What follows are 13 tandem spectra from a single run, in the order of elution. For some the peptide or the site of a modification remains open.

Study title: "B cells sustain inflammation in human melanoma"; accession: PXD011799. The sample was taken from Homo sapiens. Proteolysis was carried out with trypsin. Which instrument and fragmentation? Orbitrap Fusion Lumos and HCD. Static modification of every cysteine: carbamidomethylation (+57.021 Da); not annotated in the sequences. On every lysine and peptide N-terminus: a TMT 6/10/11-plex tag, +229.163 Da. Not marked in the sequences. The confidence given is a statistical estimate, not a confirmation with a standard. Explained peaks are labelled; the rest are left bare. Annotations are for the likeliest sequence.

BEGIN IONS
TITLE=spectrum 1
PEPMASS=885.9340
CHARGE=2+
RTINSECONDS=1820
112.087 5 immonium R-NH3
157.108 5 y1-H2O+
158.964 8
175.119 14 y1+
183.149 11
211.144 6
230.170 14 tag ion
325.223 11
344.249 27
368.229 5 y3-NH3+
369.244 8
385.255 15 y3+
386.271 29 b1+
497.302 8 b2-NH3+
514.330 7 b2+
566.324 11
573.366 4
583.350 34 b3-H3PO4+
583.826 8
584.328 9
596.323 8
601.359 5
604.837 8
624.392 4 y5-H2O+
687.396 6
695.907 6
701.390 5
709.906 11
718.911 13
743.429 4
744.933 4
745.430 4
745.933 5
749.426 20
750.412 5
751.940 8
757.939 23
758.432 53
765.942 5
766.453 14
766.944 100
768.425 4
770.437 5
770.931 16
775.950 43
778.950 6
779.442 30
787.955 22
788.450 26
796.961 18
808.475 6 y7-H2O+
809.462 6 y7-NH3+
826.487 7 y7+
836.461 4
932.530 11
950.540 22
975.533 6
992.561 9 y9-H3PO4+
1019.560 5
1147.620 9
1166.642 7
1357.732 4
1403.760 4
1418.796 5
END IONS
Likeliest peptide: RQS(+79.97)PS(+79.97)PSTRPIR
Confidence in the match: 95%
PTMs: phosphorylation on S3 and phosphorylation on S5; Explained intensity: 20%; Order not shown by the fragments: S3-S5, P6-R9, P10-I11

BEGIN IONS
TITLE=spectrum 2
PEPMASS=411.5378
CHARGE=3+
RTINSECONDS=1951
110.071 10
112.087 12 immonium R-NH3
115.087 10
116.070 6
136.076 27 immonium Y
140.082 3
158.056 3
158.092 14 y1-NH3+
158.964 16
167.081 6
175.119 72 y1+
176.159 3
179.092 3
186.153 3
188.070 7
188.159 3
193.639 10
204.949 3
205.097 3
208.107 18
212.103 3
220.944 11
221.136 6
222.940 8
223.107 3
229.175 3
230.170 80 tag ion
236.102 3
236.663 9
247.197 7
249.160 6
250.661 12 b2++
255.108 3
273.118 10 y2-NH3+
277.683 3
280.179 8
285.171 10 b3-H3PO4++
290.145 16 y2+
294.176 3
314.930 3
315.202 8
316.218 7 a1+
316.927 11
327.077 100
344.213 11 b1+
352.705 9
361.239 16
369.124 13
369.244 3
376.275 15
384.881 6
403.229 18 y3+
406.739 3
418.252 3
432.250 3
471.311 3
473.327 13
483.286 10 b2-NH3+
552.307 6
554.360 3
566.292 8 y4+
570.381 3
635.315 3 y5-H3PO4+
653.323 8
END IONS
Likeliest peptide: NRS(+79.97)YIDR
Confidence in the match: 99%
PTMs: phosphorylation on S3; Explained intensity: 43%; Order not shown by the fragments: none

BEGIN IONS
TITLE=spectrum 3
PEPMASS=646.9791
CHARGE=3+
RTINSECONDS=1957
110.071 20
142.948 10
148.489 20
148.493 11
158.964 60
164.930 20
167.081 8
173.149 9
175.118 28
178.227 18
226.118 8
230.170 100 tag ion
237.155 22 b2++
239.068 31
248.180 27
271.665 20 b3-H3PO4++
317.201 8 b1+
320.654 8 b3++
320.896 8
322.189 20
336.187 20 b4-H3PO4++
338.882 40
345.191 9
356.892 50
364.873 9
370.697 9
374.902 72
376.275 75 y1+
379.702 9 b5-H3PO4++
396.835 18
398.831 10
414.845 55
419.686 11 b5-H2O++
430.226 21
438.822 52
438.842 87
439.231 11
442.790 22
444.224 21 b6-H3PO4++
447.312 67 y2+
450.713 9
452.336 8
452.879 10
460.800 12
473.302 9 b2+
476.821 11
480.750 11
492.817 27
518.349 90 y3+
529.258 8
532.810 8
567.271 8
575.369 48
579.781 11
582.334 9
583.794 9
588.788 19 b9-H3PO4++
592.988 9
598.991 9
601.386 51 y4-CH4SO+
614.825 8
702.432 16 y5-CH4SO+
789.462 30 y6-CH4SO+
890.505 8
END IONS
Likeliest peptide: SRS(+79.97)ESETSTM(+15.99)AAK
Confidence in the match: 98%
PTMs: phosphorylation on S3 and oxidation on M10; Explained intensity: 37%; Order not shown by the fragments: E4-M10

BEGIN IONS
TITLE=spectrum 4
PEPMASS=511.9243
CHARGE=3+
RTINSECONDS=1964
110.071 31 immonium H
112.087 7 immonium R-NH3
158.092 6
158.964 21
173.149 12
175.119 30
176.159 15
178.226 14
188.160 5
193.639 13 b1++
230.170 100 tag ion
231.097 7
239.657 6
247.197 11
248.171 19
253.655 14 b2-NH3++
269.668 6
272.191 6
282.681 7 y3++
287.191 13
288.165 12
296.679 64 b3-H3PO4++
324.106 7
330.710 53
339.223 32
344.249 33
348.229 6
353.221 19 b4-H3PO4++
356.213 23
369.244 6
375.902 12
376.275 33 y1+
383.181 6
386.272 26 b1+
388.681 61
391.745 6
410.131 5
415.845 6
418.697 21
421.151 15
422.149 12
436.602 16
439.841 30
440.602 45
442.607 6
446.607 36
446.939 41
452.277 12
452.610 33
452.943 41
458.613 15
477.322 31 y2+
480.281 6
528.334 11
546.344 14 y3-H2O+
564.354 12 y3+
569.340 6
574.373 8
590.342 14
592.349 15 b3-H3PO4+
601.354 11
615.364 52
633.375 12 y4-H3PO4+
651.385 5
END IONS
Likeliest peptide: RHS(+79.97)LS(+79.97)STK
Confidence in the match: 85%
Next best: RHS(+79.97)LSS(+79.97)TK (confidence 15%)
PTMs: phosphorylation on S3 and phosphorylation on S5; Explained intensity: 31%; Order not shown by the fragments: H2-S5

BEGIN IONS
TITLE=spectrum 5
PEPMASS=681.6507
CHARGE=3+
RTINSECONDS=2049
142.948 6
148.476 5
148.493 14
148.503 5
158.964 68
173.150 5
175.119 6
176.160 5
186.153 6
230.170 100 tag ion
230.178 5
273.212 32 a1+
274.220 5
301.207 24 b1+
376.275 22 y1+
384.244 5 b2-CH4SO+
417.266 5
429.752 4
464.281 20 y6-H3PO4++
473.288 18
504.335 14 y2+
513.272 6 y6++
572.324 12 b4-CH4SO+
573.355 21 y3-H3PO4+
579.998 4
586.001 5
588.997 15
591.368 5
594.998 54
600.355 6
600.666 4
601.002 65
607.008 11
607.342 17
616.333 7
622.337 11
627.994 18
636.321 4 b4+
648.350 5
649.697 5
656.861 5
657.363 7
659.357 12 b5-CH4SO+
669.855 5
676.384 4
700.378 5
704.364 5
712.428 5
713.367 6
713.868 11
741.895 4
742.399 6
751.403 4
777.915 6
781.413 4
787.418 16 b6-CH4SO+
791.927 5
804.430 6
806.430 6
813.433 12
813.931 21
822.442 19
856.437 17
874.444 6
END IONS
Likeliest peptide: AM(+15.99)STSQS(+79.97)PTRS(+79.97)QK
Confidence in the match: 30%
Next best: AM(+15.99)STSQS(+79.97)PT(+79.97)RSQK (confidence 25%); AM(+15.99)STS(+79.97)QSPTRS(+79.97)QK (confidence 15%); AM(+15.99)STS(+79.97)QS(+79.97)PTRSQK (confidence 10%)

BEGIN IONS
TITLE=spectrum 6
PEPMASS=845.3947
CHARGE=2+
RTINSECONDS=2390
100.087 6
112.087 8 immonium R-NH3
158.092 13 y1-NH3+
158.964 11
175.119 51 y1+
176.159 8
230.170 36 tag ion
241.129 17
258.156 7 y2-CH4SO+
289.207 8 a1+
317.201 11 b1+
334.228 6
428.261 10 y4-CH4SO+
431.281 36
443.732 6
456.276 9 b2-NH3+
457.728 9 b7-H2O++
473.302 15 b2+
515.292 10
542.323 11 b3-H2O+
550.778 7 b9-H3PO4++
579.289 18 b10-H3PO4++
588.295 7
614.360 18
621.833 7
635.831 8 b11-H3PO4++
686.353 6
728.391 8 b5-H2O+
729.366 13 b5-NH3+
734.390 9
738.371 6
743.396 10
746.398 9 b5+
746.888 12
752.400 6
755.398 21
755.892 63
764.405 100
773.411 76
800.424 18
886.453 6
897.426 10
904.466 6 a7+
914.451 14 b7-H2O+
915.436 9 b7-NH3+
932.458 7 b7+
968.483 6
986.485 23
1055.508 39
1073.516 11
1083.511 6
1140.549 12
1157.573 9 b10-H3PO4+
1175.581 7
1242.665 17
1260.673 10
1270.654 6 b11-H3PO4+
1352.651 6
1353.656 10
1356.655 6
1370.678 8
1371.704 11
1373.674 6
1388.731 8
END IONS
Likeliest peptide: SRSGEGEVS(+79.97)GLM(+15.99)R
Confidence in the match: 80%
Next best: SRS(+79.97)GEGEVSGLM(+15.99)R (confidence 15%)

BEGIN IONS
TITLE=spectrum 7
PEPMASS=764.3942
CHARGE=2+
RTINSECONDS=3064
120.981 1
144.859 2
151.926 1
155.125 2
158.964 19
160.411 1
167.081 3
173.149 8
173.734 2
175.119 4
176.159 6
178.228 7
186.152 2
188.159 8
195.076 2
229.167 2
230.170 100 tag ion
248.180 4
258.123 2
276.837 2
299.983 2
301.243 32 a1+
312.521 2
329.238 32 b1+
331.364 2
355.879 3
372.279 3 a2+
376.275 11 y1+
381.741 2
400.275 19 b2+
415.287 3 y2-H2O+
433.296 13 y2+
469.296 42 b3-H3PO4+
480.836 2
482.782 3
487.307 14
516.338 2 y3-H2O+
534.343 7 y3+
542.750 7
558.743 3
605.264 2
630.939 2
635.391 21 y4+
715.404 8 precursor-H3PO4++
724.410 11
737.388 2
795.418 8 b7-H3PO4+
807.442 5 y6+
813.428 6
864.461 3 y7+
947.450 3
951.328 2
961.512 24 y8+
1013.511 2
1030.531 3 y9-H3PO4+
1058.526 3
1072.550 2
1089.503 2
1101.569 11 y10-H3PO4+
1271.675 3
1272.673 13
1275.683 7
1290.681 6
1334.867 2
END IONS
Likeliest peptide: VAS(+79.97)PGGDTTGK
Confidence in the match: 99%
PTMs: phosphorylation on S3; Explained intensity: 65%; Order not shown by the fragments: G6-D7

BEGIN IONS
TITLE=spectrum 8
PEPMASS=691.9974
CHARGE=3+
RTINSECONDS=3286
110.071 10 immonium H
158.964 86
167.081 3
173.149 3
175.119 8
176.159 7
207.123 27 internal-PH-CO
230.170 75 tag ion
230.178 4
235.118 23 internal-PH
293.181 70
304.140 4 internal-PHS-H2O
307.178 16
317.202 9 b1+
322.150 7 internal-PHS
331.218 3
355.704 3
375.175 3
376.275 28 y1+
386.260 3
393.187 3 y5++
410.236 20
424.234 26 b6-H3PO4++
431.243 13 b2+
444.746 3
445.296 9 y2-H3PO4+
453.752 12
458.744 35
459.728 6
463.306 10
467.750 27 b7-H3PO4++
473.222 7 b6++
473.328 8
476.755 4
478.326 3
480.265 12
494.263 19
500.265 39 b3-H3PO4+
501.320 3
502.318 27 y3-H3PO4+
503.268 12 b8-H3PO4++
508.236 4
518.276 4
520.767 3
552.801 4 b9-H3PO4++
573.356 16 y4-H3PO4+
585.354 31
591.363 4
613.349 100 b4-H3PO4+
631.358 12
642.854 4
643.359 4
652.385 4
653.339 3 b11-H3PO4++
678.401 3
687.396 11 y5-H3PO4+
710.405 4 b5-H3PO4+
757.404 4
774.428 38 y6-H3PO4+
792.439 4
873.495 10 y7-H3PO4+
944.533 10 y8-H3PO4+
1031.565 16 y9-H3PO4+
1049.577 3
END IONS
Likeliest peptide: SNS(+79.97)LPHSAVSNAGS(+79.97)K
Confidence in the match: 98%
PTMs: phosphorylation on S3 and phosphorylation on S14; Explained intensity: 57%; Order not shown by the fragments: S3-H6, S7-S10, N11-S14

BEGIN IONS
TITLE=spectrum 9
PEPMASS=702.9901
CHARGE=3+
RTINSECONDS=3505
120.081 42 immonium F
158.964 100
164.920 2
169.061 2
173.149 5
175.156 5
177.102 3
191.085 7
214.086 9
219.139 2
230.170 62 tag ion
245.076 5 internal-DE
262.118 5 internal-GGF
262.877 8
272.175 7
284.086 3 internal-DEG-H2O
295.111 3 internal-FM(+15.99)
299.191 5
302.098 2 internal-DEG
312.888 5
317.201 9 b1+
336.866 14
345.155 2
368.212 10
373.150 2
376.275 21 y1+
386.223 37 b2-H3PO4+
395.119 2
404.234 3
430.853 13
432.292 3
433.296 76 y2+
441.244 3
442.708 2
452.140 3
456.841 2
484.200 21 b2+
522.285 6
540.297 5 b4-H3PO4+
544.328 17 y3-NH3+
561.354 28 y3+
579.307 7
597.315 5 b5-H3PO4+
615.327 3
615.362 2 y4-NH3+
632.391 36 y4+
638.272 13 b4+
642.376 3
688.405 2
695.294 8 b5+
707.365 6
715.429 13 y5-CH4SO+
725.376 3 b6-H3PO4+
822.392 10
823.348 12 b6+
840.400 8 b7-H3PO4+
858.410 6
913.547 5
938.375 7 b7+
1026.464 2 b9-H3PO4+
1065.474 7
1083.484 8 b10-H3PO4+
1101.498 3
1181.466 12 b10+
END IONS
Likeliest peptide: SS(+79.97)PGGQDEGGFM(+15.99)AQGK
Confidence in the match: 98%
PTMs: phosphorylation on S2 and oxidation on M12; Explained intensity: 63%; Order not shown by the fragments: P3-G4, E8-G10, F11-M12

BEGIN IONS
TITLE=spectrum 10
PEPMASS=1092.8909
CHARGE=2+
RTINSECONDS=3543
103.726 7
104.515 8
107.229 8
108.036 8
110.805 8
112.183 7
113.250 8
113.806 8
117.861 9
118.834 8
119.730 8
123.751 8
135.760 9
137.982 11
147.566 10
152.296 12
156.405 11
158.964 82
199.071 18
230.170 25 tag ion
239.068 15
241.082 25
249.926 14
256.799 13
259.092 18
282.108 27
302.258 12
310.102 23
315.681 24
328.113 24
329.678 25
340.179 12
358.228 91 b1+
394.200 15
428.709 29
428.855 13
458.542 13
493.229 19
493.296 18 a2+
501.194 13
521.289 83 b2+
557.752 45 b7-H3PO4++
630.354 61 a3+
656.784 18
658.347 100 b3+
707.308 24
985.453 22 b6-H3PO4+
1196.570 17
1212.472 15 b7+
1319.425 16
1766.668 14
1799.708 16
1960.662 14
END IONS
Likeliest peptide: QYHES(+79.97)EEES(+79.97)EEEEAA
Confidence in the match: 90%
PTMs: phosphorylation on S5 and phosphorylation on S9; Explained intensity: 40%; Order not shown by the fragments: E4-E7, E8-A15

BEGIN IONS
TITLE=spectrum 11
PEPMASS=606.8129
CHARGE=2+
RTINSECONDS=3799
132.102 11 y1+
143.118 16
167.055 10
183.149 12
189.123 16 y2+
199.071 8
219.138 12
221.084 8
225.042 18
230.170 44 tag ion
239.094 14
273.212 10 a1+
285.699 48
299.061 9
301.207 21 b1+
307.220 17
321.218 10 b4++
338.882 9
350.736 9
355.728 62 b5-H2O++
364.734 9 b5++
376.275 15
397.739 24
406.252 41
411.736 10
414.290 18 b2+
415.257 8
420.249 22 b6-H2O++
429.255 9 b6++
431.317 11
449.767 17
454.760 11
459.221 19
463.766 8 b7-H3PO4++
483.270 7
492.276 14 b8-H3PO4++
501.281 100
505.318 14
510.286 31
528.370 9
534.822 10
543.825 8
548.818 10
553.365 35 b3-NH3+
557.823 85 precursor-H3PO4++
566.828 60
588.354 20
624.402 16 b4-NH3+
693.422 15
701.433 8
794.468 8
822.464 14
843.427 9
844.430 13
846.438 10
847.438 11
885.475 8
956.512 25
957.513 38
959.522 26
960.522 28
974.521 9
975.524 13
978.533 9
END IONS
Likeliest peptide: ALRASES(+79.97)GI
Confidence in the match: 70%
Next best: ALRAS(+79.97)ESGI (confidence 25%)

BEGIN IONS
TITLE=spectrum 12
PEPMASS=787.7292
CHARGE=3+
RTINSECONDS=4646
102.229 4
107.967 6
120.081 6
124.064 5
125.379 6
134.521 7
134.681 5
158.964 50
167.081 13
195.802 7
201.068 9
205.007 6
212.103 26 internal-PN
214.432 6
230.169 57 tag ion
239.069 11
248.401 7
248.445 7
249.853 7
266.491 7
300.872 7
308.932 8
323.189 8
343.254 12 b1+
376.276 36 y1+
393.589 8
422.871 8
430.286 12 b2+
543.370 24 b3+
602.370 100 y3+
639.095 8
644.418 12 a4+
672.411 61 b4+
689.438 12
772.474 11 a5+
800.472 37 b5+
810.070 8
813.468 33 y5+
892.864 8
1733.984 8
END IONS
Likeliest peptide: ISLEQPPNGSDT(+79.97)PNPEK
Confidence in the match: 70%
Next best: ISLEQPPNGS(+79.97)DTPNPEK (confidence 25%)

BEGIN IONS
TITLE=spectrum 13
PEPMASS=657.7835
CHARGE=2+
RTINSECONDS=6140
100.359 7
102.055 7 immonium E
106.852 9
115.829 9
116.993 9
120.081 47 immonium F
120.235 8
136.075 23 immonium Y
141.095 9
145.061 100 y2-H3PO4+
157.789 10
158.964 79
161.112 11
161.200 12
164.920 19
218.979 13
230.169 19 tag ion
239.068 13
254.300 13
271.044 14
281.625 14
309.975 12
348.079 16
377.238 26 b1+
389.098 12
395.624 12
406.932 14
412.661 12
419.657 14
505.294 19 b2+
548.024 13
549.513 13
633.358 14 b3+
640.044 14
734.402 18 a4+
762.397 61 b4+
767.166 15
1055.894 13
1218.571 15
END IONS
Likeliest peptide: FQQEYFGS(+79.97)
Confidence in the match: 90%
Next best: FQQEY(+79.97)FGS (confidence 5%)
PTMs: phosphorylation on S8; Explained intensity: 44%; Order not shown by the fragments: Y5-S8